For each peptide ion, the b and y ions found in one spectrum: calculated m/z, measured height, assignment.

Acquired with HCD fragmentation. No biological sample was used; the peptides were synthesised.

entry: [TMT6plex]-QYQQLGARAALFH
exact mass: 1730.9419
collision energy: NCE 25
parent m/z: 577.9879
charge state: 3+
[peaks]
156.077, 100 "y1+"
303.145, 10 "y2+"
658.867, 10 "b10++"
715.409, 40 "b11++"
788.943, 70 "b12++"

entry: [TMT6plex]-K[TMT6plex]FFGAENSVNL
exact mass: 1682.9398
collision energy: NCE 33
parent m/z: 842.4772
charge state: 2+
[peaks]
132.102, 1 "y1+"
246.145, 16 "y2+"
345.213, 2 "y3+"
505.315, 7 "b5++"
569.837, 21 "b6++"
587.428, 8 "b1+"
626.858, 42 "b7++"
670.374, 100 "b8++"
719.908, 39 "b9++"
734.497, 4 "b2+"
776.930, 37 "b10++"
881.565, 4 "b3+"
938.586, 2 "b4+"
1009.624, 3 "b5+"
1138.666, 4 "b6+"
1252.709, 4 "b7+"
1339.741, 5 "b8+"
1438.809, 3 "b9+"

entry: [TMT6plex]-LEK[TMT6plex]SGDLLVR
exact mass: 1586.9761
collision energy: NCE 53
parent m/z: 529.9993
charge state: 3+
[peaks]
175.119, 100 "y1+"
274.187, 11 "y2+"
343.254, 20 "b1+"
387.271, 7 "y3+"
415.281, 6 "b3++"
458.797, 2 "b4++"
472.297, 23 "b2+"
487.308, 11 "b5++"
500.355, 45 "y4+"
544.821, 86 "b6++"
601.363, 2 "b7++"
615.382, 2 "y5+"
759.436, 5 "y7+"
1088.635, 2 "b6+"

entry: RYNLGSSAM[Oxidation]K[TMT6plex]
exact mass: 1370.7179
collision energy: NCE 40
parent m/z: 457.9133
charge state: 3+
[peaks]
217.611, 3 "b3++"
262.159, 5 "y2++"
274.153, 4 "b4++"
297.678, 2 "y3++"
302.664, 4 "b5++"
320.172, 9 "b2+"
376.276, 96 "y1+"
434.215, 100 "b3+"
523.311, 27 "y2+"
547.299, 19 "b4+"
594.348, 6 "y3+"
604.320, 33 "b5+"
691.352, 11 "b6+"
768.412, 1 "y5+"
778.384, 11 "b7+"
849.421, 3 "b8+"

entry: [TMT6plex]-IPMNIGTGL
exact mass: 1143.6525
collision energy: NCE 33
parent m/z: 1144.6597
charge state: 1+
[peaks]
189.123, 1 "y2+"
290.171, 2 "y3+"
343.254, 100 "b1+"
347.193, 2 "y4+"
440.307, 6 "b2+"
460.277, 4 "y5+"
571.348, 14 "b3+"
574.320, 3 "y6+"
685.390, 40 "b4+"
798.474, 19 "b5+"
802.413, 31 "y8+"
855.496, 10 "b6+"
956.544, 7 "b7+"
1013.565, 4 "b8+"

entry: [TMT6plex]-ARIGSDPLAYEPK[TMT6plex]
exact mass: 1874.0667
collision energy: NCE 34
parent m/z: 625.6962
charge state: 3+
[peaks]
229.158, 2 "b2++"
237.168, 5 "y2++"
357.727, 3 "b5++"
376.276, 16 "y1+"
415.240, 100 "b6++"
457.308, 1 "b2+"
463.766, 12 "b7++"
473.328, 71 "y2+"
520.309, 12 "b8++"
555.827, 13 "b9++"
602.371, 8 "y3+"
637.359, 3 "b10++"
701.880, 3 "b11++"
714.446, 1 "b5+"
765.434, 8 "y4+"
829.473, 21 "b6+"
836.472, 7 "y5+"
949.556, 1 "y6+"
1039.610, 2 "b8+"
1046.608, 9 "y7+"
1110.647, 4 "b9+"
1402.753, 1 "b11+"

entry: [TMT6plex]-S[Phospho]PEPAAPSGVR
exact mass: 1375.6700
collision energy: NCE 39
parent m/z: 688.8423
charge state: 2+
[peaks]
175.119, 75 "y1+"
377.714, 10 "y8++"
397.169, 59 "b1+"
515.294, 24 "y5+"
586.331, 14 "y6+"
623.264, 12 "b3+"
754.421, 100 "y8+"
862.391, 6 "b6+"
883.463, 7 "y9+"
980.516, 86 "y10+"
1202.566, 5 "b10+"

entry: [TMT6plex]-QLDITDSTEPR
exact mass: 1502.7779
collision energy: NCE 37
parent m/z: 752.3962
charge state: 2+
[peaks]
175.119, 16 "y1+"
272.172, 100 "y2+"
358.229, 33 "b1+"
401.214, 2 "y3+"
471.313, 11 "b2+"
502.262, 2 "y4+"
586.340, 51 "b3+"
589.294, 51 "y5+"
699.424, 16 "b4+"
704.321, 4 "y6+"
800.472, 7 "b5+"
805.369, 5 "y7+"
915.498, 30 "b6+"
918.453, 24 "y8+"
1002.531, 6 "b7+"
1033.480, 10 "y9+"
1103.578, 6 "b8+"
1146.564, 12 "y10+"
1232.621, 13 "b9+"

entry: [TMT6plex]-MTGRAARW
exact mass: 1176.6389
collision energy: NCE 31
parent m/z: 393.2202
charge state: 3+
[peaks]
205.097, 16 "y1+"
252.140, 4 "y4++"
330.190, 8 "y5++"
338.194, 52 "b4++"
358.701, 8 "y6++"
361.211, 61 "b1+"
373.713, 11 "b5++"
409.231, 57 "b6++"
432.235, 56 "y3+"
462.258, 39 "b2+"
487.282, 11 "b7++"
503.272, 100 "y4+"
519.280, 37 "b3+"
817.443, 3 "y7+"

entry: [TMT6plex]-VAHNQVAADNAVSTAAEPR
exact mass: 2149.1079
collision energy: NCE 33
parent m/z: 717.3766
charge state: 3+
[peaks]
175.119, 2 "y1+"
269.171, 6 "b3++"
272.172, 23 "y2+"
326.192, 25 "b4++"
329.239, 2 "b1+"
390.222, 100 "b5++"
400.276, 5 "b2+"
401.214, 2 "y3+"
439.756, 42 "b6++"
472.251, 4 "y4+"
475.274, 30 "b7++"
510.793, 10 "b8++"
537.335, 9 "b3+"
543.289, 4 "y5+"
568.307, 17 "b9++"
625.328, 16 "b10++"
644.336, 6 "y6+"
651.378, 6 "b4+"
660.847, 22 "b11++"
710.381, 2 "b12++"
731.368, 23 "y7+"
779.436, 3 "b5+"
830.437, 12 "y8+"
878.505, 3 "b6+"
901.474, 4 "y9+"
949.542, 2 "b7+"
1015.517, 6 "y10+"
1130.544, 5 "y11+"
1201.581, 6 "y12+"
1272.618, 8 "y13+"
1371.686, 2 "y14+"

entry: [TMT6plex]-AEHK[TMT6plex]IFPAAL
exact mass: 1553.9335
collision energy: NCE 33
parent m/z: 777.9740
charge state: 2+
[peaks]
301.207, 5 "b1+"
371.229, 15 "y4+"
430.250, 10 "b2+"
518.297, 7 "y5+"
519.329, 34 "b5++"
567.309, 4 "b3+"
592.863, 100 "b6++"
641.390, 10 "b7++"
676.908, 43 "b8++"
712.427, 42 "b9++"
924.567, 5 "b4+"
988.639, 3 "y7+"
1037.651, 7 "b5+"
1125.698, 4 "y8+"
1184.719, 9 "b6+"
1254.741, 2 "y9+"

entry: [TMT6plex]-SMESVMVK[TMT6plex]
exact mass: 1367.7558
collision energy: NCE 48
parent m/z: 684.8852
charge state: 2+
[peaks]
317.202, 90 "b1+"
376.276, 57 "y1+"
448.243, 37 "b2+"
475.344, 25 "y2+"
577.285, 89 "b3+"
606.385, 20 "y3+"
664.317, 100 "b4+"
763.386, 31 "b5+"
792.485, 7 "y5+"
894.426, 9 "b6+"

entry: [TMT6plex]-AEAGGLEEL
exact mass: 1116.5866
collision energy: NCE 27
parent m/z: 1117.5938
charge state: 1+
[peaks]
301.207, 18 "b1+"
430.250, 41 "b2+"
501.287, 40 "b3+"
558.308, 20 "b4+"
615.330, 25 "b5+"
617.314, 1 "y6+"
688.351, 2 "y7+"
728.414, 50 "b6+"
817.394, 4 "y8+"
857.457, 66 "b7+"
986.499, 100 "b8+"

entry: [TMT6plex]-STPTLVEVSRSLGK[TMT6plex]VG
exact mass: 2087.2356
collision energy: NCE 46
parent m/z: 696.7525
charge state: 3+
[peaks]
317.202, 100 "b1+"
418.250, 91 "b2+"
532.366, 21 "y3+"
566.356, 14 "y9++"
589.387, 54 "y4+"
616.350, 78 "b4+"
702.471, 36 "y5+"
729.434, 87 "b5+"
787.477, 11 "y13++"
789.503, 39 "y6+"
828.503, 27 "b6+"
836.004, 24 "y14++"
957.545, 48 "b7+"
1359.816, 12 "y11+"